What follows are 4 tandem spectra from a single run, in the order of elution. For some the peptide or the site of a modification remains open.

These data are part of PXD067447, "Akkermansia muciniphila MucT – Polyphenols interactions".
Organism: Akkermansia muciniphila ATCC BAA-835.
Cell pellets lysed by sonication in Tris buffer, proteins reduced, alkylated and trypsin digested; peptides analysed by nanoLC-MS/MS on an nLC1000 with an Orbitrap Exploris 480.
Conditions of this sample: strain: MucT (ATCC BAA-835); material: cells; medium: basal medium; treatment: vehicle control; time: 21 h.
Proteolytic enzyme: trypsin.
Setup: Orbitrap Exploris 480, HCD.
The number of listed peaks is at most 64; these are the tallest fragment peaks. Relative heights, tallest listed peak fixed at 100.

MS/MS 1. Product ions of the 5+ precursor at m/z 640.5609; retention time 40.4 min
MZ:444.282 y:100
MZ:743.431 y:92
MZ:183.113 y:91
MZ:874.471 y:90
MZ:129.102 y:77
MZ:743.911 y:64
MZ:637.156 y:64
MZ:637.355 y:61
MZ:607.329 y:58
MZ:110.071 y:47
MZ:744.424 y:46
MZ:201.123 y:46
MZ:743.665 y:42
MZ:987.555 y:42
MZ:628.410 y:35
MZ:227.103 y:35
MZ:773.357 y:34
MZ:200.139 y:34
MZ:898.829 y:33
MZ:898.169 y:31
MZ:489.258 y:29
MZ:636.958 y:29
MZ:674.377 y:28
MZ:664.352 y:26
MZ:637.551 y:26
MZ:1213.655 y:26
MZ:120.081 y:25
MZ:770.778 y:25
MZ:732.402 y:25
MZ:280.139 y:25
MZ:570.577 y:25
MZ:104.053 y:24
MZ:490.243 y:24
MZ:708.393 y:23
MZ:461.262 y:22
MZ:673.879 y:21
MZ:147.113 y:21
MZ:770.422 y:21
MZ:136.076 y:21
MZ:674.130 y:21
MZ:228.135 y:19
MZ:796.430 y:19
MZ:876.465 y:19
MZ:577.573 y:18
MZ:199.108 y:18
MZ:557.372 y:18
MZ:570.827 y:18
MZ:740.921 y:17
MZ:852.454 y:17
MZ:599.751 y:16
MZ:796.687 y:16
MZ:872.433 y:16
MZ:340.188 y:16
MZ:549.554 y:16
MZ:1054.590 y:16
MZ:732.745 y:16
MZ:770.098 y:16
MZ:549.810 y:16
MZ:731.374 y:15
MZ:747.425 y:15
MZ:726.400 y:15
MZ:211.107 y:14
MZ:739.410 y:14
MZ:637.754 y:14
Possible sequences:
  QVAAHPDAVALIVRSEKVTPEIMDALPSLK (90%)
Elemental formula: C142H240N38O43S; Monoisotopic mass: 3197.7482 Da; Source protein: D-3-phosphoglycerate dehydrogenase (Amuc_0705, B2UQ07); Location: 36-65
Fragment matches:
MZ:444.282 y:100 ion:y(4)
MZ:743.431 y:92 ion:y(7)
MZ:183.113 y:91 ion:internal VT-H2O
MZ:874.471 y:90 ion:y(8)
MZ:129.102 y:77 ion:y(1)-H2O
MZ:743.911 y:64 ion:?
MZ:637.156 y:64 ion:p-NH3^5
MZ:637.355 y:61 ion:p-NH3^5 13C
MZ:607.329 y:58 ion:y(11)++
MZ:110.071 y:47 ion:imm H
MZ:744.424 y:46 ion:?
MZ:201.123 y:46 ion:internal VT
MZ:743.665 y:42 ion:?
MZ:987.555 y:42 ion:y(9)
MZ:628.410 y:35 ion:y(6)
MZ:227.103 y:35 ion:internal PE
MZ:773.357 y:34 ion:b(8)-NH3
MZ:200.139 y:34 ion:a(2)
MZ:898.829 y:33 ion:?
MZ:898.169 y:31 ion:y(25)+++
MZ:489.258 y:29 ion:b(5)-H2O
MZ:636.958 y:29 ion:p-H2O^5
MZ:674.377 y:28 ion:?
MZ:664.352 y:26 ion:?
MZ:637.551 y:26 ion:p-NH3^5 13C2
MZ:1213.655 y:26 ion:y(11)
MZ:120.081 y:25 ion:?
MZ:770.778 y:25 ion:y(21)+++
MZ:732.402 y:25 ion:?
MZ:280.139 y:25 ion:internal AAH
MZ:570.577 y:25 ion:?
MZ:104.053 y:24 ion:imm M
MZ:490.243 y:24 ion:b(5)-NH3
MZ:708.393 y:23 ion:?
MZ:461.262 y:22 ion:?
MZ:673.879 y:21 ion:?
MZ:147.113 y:21 ion:y(1)
MZ:770.422 y:21 ion:?
MZ:136.076 y:21 ion:?
MZ:674.130 y:21 ion:?
MZ:228.135 y:19 ion:b(2)
MZ:796.430 y:19 ion:?
MZ:876.465 y:19 ion:?
MZ:577.573 y:18 ion:?
MZ:199.108 y:18 ion:internal TP
MZ:557.372 y:18 ion:y(5)
MZ:570.827 y:18 ion:?
MZ:740.921 y:17 ion:?
MZ:852.454 y:17 ion:?
MZ:599.751 y:16 ion:?
MZ:796.687 y:16 ion:?
MZ:872.433 y:16 ion:b(9)-NH3
MZ:340.188 y:16 ion:internal PEI
MZ:549.554 y:16 ion:?
MZ:1054.590 y:16 ion:y(19)-H2O++
MZ:732.745 y:16 ion:?
MZ:770.098 y:16 ion:?
MZ:549.810 y:16 ion:?
MZ:731.374 y:15 ion:?
MZ:747.425 y:15 ion:?
MZ:726.400 y:15 ion:y(7)-NH3
MZ:211.107 y:14 ion:b(2)-NH3
MZ:739.410 y:14 ion:?
MZ:637.754 y:14 ion:p-NH3^5 13C3

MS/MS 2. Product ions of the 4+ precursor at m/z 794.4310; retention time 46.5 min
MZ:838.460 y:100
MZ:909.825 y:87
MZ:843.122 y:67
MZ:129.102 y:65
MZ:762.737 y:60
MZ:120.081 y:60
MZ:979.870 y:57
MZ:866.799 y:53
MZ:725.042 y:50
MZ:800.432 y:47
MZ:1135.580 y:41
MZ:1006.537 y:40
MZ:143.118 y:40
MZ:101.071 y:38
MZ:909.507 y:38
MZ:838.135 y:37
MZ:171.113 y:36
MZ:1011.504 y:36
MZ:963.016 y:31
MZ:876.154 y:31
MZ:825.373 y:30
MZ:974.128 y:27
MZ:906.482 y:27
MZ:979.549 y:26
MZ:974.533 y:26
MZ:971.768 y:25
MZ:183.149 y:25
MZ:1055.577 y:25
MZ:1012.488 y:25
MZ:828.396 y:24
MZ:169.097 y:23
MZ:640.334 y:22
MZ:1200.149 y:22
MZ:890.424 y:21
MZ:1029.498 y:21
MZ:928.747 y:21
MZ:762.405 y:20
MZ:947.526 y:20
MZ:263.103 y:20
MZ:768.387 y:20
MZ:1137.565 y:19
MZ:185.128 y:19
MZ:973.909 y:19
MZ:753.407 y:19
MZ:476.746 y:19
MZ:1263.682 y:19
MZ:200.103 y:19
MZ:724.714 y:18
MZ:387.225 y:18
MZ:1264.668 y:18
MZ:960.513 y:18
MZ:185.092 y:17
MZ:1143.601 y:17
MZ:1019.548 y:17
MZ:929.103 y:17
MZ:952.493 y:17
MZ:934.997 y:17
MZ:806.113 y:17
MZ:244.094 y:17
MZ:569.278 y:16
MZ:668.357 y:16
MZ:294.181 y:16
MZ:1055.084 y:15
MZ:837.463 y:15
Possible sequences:
  REPSPEELQALLQELEFRSMQAKLFGK (60%)
  something else (40%)
Fragment matches:
MZ:838.460 y:100 ion:?
MZ:909.825 y:87 ion:?
MZ:843.122 y:67 ion:?
MZ:129.102 y:65 ion:y(1)-H2O
MZ:762.737 y:60 ion:?
MZ:120.081 y:60 ion:imm F
MZ:979.870 y:57 ion:?
MZ:866.799 y:53 ion:?
MZ:725.042 y:50 ion:?
MZ:800.432 y:47 ion:?
MZ:1135.580 y:41 ion:?
MZ:1006.537 y:40 ion:?
MZ:143.118 y:40 ion:?
MZ:101.071 y:38 ion:imm Q
MZ:909.507 y:38 ion:?
MZ:838.135 y:37 ion:?
MZ:171.113 y:36 ion:?
MZ:1011.504 y:36 ion:?
MZ:963.016 y:31 ion:y(16)++
MZ:876.154 y:31 ion:?
MZ:825.373 y:30 ion:b(7)
MZ:974.128 y:27 ion:?
MZ:906.482 y:27 ion:y(15)++
MZ:979.549 y:26 ion:?
MZ:974.533 y:26 ion:?
MZ:971.768 y:25 ion:?
MZ:183.149 y:25 ion:?
MZ:1055.577 y:25 ion:y(18)++ 13C
MZ:1012.488 y:25 ion:?
MZ:828.396 y:24 ion:?
MZ:169.097 y:23 ion:?
MZ:640.334 y:22 ion:?
MZ:1200.149 y:22 ion:?
MZ:890.424 y:21 ion:?
MZ:1029.498 y:21 ion:?
MZ:928.747 y:21 ion:?
MZ:762.405 y:20 ion:?
MZ:947.526 y:20 ion:?
MZ:263.103 y:20 ion:?
MZ:768.387 y:20 ion:?
MZ:1137.565 y:19 ion:b(10)
MZ:185.128 y:19 ion:?
MZ:973.909 y:19 ion:?
MZ:753.407 y:19 ion:?
MZ:476.746 y:19 ion:?
MZ:1263.682 y:19 ion:?
MZ:200.103 y:19 ion:?
MZ:724.714 y:18 ion:?
MZ:387.225 y:18 ion:?
MZ:1264.668 y:18 ion:?
MZ:960.513 y:18 ion:?
MZ:185.092 y:17 ion:?
MZ:1143.601 y:17 ion:?
MZ:1019.548 y:17 ion:y(17)++
MZ:929.103 y:17 ion:?
MZ:952.493 y:17 ion:?
MZ:934.997 y:17 ion:?
MZ:806.113 y:17 ion:?
MZ:244.094 y:17 ion:?
MZ:569.278 y:16 ion:b(10)++
MZ:668.357 y:16 ion:?
MZ:294.181 y:16 ion:?
MZ:1055.084 y:15 ion:y(18)++
MZ:837.463 y:15 ion:?

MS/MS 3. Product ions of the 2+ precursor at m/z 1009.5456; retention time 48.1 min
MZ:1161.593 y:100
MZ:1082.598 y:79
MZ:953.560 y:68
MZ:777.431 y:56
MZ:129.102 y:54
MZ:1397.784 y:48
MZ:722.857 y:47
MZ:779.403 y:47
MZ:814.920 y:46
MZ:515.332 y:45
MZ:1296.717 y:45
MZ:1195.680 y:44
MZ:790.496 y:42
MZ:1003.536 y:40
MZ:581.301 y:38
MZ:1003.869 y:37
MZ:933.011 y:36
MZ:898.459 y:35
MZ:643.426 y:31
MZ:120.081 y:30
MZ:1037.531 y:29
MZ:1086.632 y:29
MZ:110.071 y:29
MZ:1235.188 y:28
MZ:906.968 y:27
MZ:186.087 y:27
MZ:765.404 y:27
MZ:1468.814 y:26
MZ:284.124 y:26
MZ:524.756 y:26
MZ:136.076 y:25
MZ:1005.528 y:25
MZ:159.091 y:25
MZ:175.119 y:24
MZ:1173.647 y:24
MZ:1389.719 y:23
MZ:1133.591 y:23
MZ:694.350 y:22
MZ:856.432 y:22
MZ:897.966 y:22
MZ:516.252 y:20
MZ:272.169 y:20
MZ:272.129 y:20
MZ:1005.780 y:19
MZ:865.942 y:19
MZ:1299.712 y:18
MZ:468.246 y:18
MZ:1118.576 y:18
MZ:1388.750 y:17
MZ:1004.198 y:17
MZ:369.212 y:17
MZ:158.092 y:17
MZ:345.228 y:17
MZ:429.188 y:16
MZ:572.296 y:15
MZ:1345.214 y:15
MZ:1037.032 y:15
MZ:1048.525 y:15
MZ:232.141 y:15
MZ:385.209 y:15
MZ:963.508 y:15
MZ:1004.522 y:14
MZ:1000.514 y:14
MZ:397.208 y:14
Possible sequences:
  AEALMLSESPVIPLYWAK (90%)
Elemental formula: C95H148N20O26S; Monoisotopic mass: 2017.0594 Da; Source protein: 4-phytase (Amuc_0145, B2ULU5); Location: 563-580
Fragment matches:
MZ:1161.593 y:100 ion:?
MZ:1082.598 y:79 ion:?
MZ:953.560 y:68 ion:?
MZ:777.431 y:56 ion:y(6)
MZ:129.102 y:54 ion:y(1)-H2O
MZ:1397.784 y:48 ion:?
MZ:722.857 y:47 ion:?
MZ:779.403 y:47 ion:?
MZ:814.920 y:46 ion:?
MZ:515.332 y:45 ion:?
MZ:1296.717 y:45 ion:?
MZ:1195.680 y:44 ion:?
MZ:790.496 y:42 ion:?
MZ:1003.536 y:40 ion:?
MZ:581.301 y:38 ion:?
MZ:1003.869 y:37 ion:?
MZ:933.011 y:36 ion:?
MZ:898.459 y:35 ion:?
MZ:643.426 y:31 ion:?
MZ:120.081 y:30 ion:?
MZ:1037.531 y:29 ion:?
MZ:1086.632 y:29 ion:y(9)
MZ:110.071 y:29 ion:?
MZ:1235.188 y:28 ion:?
MZ:906.968 y:27 ion:?
MZ:186.087 y:27 ion:?
MZ:765.404 y:27 ion:?
MZ:1468.814 y:26 ion:?
MZ:284.124 y:26 ion:?
MZ:524.756 y:26 ion:?
MZ:136.076 y:25 ion:imm Y
MZ:1005.528 y:25 ion:?
MZ:159.091 y:25 ion:imm W
MZ:175.119 y:24 ion:?
MZ:1173.647 y:24 ion:y(10)
MZ:1389.719 y:23 ion:y(12)
MZ:1133.591 y:23 ion:?
MZ:694.350 y:22 ion:?
MZ:856.432 y:22 ion:?
MZ:897.966 y:22 ion:?
MZ:516.252 y:20 ion:b(5)
MZ:272.169 y:20 ion:?
MZ:272.129 y:20 ion:b(3)
MZ:1005.780 y:19 ion:?
MZ:865.942 y:19 ion:?
MZ:1299.712 y:18 ion:?
MZ:468.246 y:18 ion:?
MZ:1118.576 y:18 ion:?
MZ:1388.750 y:17 ion:?
MZ:1004.198 y:17 ion:?
MZ:369.212 y:17 ion:?
MZ:158.092 y:17 ion:?
MZ:345.228 y:17 ion:?
MZ:429.188 y:16 ion:?
MZ:572.296 y:15 ion:?
MZ:1345.214 y:15 ion:?
MZ:1037.032 y:15 ion:?
MZ:1048.525 y:15 ion:?
MZ:232.141 y:15 ion:?
MZ:385.209 y:15 ion:b(4)
MZ:963.508 y:15 ion:?
MZ:1004.522 y:14 ion:?
MZ:1000.514 y:14 ion:p-H2O++
MZ:397.208 y:14 ion:?

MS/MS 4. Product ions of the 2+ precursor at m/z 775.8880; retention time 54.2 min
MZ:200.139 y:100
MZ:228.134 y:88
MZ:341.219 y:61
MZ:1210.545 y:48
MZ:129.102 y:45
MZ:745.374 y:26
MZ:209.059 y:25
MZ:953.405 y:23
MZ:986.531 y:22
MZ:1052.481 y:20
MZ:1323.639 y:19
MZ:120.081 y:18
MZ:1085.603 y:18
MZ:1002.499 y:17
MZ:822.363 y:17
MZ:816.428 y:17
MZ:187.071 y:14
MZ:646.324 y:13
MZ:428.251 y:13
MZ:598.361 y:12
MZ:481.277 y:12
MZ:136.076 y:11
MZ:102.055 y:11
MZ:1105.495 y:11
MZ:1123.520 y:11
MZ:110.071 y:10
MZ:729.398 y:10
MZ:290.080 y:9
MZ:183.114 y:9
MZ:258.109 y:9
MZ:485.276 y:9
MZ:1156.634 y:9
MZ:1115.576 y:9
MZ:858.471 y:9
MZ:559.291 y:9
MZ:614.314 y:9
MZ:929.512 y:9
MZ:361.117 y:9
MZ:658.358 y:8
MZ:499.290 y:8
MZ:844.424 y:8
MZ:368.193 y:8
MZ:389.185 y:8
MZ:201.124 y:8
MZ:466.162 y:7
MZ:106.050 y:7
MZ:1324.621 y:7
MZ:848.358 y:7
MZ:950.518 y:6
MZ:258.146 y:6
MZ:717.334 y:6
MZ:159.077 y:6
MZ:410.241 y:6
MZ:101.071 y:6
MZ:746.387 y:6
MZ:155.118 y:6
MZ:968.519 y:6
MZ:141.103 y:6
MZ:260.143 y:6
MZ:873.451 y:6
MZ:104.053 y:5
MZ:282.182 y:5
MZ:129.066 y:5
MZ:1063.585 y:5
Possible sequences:
  NLISAVMKEVAGECS (90%)
Elemental formula: C64H111N17O23S2; Monoisotopic mass: 1549.7480 Da; Source protein: Beta-lactamase (Amuc_0106, B2ULQ7); Location: 364-378
Fragment matches:
MZ:200.139 y:100 ion:a(2)
MZ:228.134 y:88 ion:b(2)
MZ:341.219 y:61 ion:b(3)
MZ:1210.545 y:48 ion:y(12)
MZ:129.102 y:45 ion:?
MZ:745.374 y:26 ion:?
MZ:209.059 y:25 ion:y(2)
MZ:953.405 y:23 ion:y(9)
MZ:986.531 y:22 ion:b(9)
MZ:1052.481 y:20 ion:y(10)
MZ:1323.639 y:19 ion:y(13)
MZ:120.081 y:18 ion:?
MZ:1085.603 y:18 ion:b(10)
MZ:1002.499 y:17 ion:?
MZ:822.363 y:17 ion:y(8)
MZ:816.428 y:17 ion:?
MZ:187.071 y:14 ion:internal GE
MZ:646.324 y:13 ion:?
MZ:428.251 y:13 ion:b(4)
MZ:598.361 y:12 ion:b(6)
MZ:481.277 y:12 ion:b(5)-H2O
MZ:136.076 y:11 ion:?
MZ:102.055 y:11 ion:imm E
MZ:1105.495 y:11 ion:y(11)-H2O
MZ:1123.520 y:11 ion:y(11)
MZ:110.071 y:10 ion:?
MZ:729.398 y:10 ion:b(7)
MZ:290.080 y:9 ion:internal GEC
MZ:183.114 y:9 ion:internal IS-H2O
MZ:258.109 y:9 ion:internal AGE
MZ:485.276 y:9 ion:?
MZ:1156.634 y:9 ion:b(11)
MZ:1115.576 y:9 ion:?
MZ:858.471 y:9 ion:?
MZ:559.291 y:9 ion:?
MZ:614.314 y:9 ion:?
MZ:929.512 y:9 ion:?
MZ:361.117 y:9 ion:internal AGEC
MZ:658.358 y:8 ion:?
MZ:499.290 y:8 ion:b(5)
MZ:844.424 y:8 ion:?
MZ:368.193 y:8 ion:?
MZ:389.185 y:8 ion:internal MKE
MZ:201.124 y:8 ion:internal IS
MZ:466.162 y:7 ion:y(5)
MZ:106.050 y:7 ion:y(1)
MZ:1324.621 y:7 ion:?
MZ:848.358 y:7 ion:?
MZ:950.518 y:6 ion:?
MZ:258.146 y:6 ion:internal KE
MZ:717.334 y:6 ion:?
MZ:159.077 y:6 ion:internal SA
MZ:410.241 y:6 ion:b(4)-H2O
MZ:101.071 y:6 ion:internal AG-CO
MZ:746.387 y:6 ion:?
MZ:155.118 y:6 ion:?
MZ:968.519 y:6 ion:b(9)-H2O
MZ:141.103 y:6 ion:?
MZ:260.143 y:6 ion:internal MK
MZ:873.451 y:6 ion:?
MZ:104.053 y:5 ion:imm M
MZ:282.182 y:5 ion:?
MZ:129.066 y:5 ion:internal AG
MZ:1063.585 y:5 ion:?